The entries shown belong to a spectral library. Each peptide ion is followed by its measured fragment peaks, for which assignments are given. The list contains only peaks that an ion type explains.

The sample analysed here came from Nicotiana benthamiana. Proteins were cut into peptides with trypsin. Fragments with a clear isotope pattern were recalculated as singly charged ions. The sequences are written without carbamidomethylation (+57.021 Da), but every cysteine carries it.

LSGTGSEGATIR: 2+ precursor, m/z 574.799
173.128 464 a2
175.119 289 y1
183.113 80 b2-H2O
201.123 442 b2
240.134 120 b3-H2O
246.109 59 internal SGT
258.145 81 b3
343.198 58 internal GATI
389.251 107 y3
517.309 458 y5
646.351 298 y6
733.383 313 y7
790.404 999 y8
873.443 199 y9-H2O
891.451 306 y9
930.463 370 y10-H2O
948.474 958 y10
1017.496 422 y11-H2O
1035.504 686 y11
Est. probability: 0.99

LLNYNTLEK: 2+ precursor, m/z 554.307
129.102 201 y1-H2O
130.086 42 y1-NH3
136.075 159 imm. Y
147.113 98 y1
199.180 685 a2
227.175 213 b2
276.155 45 y2
389.239 56 y3
490.286 74 y4
493.204 41 internal NYNT
604.328 113 y5
767.392 232 y6
864.413 125 y7-NH3
881.434 999 y7
994.517 215 y8
Est. probability: 0.99

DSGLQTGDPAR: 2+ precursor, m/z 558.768
101.071 81 imm. Q
131.081 44 internal TG-CO
143.118 126 internal GL-CO
159.076 55 internal TG
171.113 69 internal GL
175.071 116 a2
175.119 127 y1
185.056 117 b2-H2O
185.092 21 internal DP-CO
203.066 72 b2
212.103 20 internal QT-H2O
213.087 18 internal DP
230.113 65 internal QT
240.134 17 internal SGL-H2O
242.077 549 b3-H2O
242.150 53 internal LQ
246.156 17 y2
258.145 19 internal SGL
260.088 447 b3
299.171 47 internal GLQ
326.182 44 y3-NH3
343.209 999 y3
345.177 220 a4
372.685 43 y7²⁺
373.171 163 b4
440.222 12 y4-H2O
458.235 49 y4
473.235 13 a5
483.218 14 b5-H2O
501.230 19 b5
515.257 400 y5
584.270 16 b6-H2O
598.291 32 y6-H2O
616.304 930 y6
726.352 352 y7-H2O
727.336 289 y7-NH3
744.363 899 y7
839.436 58 y8-H2O
857.445 64 y8
896.458 39 y9-H2O
914.467 137 y9
Est. probability: 0.99

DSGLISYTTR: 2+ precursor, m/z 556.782
136.076 39 imm. Y
143.118 60 internal GL-CO
171.113 43 internal GL
173.129 15 internal IS-CO
175.071 103 a2
175.119 63 y1
185.056 92 b2-H2O
199.180 61 internal LI-CO
201.123 25 internal IS
203.066 75 b2
227.175 19 internal LI
242.077 400 b3-H2O
258.142 40 internal SGL
260.088 276 b3
276.167 19 y2
345.177 207 a4
355.161 31 b4-H2O
360.190 27 y3-NH3
371.226 19 internal SGLI
373.171 227 b4
377.214 46 y3
458.261 16 a5
468.248 12 b5-H2O
486.258 11 b5
540.277 147 y4
609.301 23 y5-H2O
627.309 921 y5
722.387 20 y6-H2O
740.393 999 y6
853.478 74 y7
910.498 219 y8
Est. probability: 0.99

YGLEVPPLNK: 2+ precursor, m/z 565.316
129.102 81 y1-H2O
136.076 324 imm. Y
147.113 86 y1
221.092 176 b2
261.156 34 y2
300.155 64 internal GLE
325.187 294 internal PLN
334.176 83 b3
463.218 142 b4
471.293 46 y4
568.345 999 y5
667.413 216 y6
778.444 40 y7-H2O
796.456 163 y7
909.539 52 y8
966.559 113 y9
Est. probability: 0.99